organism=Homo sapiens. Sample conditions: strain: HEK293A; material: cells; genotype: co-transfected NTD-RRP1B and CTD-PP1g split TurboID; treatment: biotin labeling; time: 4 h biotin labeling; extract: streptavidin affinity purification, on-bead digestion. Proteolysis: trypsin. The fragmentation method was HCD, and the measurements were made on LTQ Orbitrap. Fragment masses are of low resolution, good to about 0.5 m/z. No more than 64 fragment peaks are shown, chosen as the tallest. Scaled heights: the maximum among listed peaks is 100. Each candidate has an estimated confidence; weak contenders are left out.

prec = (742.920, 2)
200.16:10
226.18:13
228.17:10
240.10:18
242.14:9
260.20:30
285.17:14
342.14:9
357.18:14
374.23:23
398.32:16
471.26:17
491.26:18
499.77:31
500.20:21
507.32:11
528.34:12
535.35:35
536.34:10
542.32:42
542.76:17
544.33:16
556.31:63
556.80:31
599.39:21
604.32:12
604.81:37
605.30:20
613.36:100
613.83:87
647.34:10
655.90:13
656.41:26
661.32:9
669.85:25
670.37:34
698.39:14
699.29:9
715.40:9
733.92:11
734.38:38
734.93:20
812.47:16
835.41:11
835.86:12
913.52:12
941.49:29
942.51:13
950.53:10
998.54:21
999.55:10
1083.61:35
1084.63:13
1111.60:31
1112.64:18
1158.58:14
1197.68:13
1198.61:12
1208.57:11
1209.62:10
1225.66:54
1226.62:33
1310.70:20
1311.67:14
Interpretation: RKLHYNEGLNIK [99%]
Mods: none | Calculated mass: 1483.8259 Da | Cleavages seen: 10 of 11 | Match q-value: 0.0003 | Observed mass: 1483.825 Da
Identified fragments:
242.14,y2-H2O
260.20,y2
285.17,b2
357.18,y3-NH3
374.23,y3
398.32,b3
471.26,b7 2+
499.77,b8 2+
507.32,a4
535.35,b4
536.34,b4 isotope
544.33,y5
556.31,b9 2+
613.36,b10 2+
669.85,b11 2+
698.39,b5
734.38,precursor-H2O 2+
812.47,b6
913.52,a7
941.49,b7
942.51,b7 isotope
950.53,y8
998.54,b8
999.55,b8 isotope
1111.60,b9
1112.64,b9 isotope
1197.68,a10
1208.57,b10-NH3
1209.62,b10-NH3 isotope
1225.66,b10
1226.62,b10 isotope
1310.70,y11-H2O or a11